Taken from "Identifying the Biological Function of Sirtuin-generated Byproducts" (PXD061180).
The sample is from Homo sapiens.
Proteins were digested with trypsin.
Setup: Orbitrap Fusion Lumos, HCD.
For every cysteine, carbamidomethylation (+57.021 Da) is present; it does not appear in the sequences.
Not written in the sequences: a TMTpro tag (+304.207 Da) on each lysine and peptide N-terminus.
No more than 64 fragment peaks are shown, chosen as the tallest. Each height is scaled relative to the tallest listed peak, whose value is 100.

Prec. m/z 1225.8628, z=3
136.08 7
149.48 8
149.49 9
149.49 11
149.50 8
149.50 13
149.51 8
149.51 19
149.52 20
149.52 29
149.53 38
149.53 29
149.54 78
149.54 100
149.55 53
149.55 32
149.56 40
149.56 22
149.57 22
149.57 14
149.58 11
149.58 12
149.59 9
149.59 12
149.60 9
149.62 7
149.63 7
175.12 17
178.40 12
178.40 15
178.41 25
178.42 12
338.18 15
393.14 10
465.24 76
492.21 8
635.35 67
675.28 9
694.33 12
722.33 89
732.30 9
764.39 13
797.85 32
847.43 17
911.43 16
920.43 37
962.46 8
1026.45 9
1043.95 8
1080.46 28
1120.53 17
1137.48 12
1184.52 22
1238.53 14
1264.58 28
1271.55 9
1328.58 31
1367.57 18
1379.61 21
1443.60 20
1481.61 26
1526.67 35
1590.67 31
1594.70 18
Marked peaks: 175.12 = y1 | 338.18 = y2 | 635.35 = y5 | 764.39 = y6 | 911.43 = y7 | 1026.45 = y8 | 1184.52 = y10 | 1271.55 = y11 | 1328.58 = y12 | 1443.60 = y13 | 1590.67 = y14 | 465.24 = b1 | 722.33 = b3 | 920.43 = b5 | 1080.46 = b6 | 1137.48 = b7 | 1238.53 = b8 | 1367.57 = b9 | 1481.61 = b10 | 1594.70 = b11 | 847.43 = y7-CH4SO | 962.46 = y8-CH4SO | 1120.53 = y10-CH4SO | 1264.58 = y12-CH4SO | 1379.61 = y13-CH4SO | 1526.67 = y14-CH4SO | 694.33 = a3 | 393.14 = int YDN | 492.21 = int YDNV | 136.08 = Imm-Y
Call: CPCPTCGTENIYDNVFDGSGTDM[+15.9949]EPSLYR, 99%
Molecular formula: C147[13C]7H232N38[15N]2O56S4; Error: +1.9 ppm; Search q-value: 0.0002; Observed mass: 3674.567 Da